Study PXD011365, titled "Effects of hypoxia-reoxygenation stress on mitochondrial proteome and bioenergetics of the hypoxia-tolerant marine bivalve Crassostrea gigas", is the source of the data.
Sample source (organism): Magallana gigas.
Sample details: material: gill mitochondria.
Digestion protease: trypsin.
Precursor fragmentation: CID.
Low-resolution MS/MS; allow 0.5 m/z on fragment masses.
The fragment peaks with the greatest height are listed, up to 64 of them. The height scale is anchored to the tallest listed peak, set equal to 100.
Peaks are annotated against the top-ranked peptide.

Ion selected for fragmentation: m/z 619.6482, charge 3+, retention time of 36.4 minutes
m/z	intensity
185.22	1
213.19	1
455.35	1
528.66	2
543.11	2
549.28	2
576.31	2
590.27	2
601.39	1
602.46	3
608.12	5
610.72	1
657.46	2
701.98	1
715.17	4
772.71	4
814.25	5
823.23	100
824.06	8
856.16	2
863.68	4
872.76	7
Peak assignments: y11++ at 715.17, y12++ +D at 772.71, y13++ +T at 823.23, y13+++ at 549.28, y14++ +V at 872.76, b2 +IV at 213.19, b10-H2O++ at 602.46
Candidate sequences:
* IVTDDEEYKKVNFEK	very high
Monoisotopic mass: 1855.9204 Da; Mass error: +1.3 ppm; Neutral mass: 1855.923 Da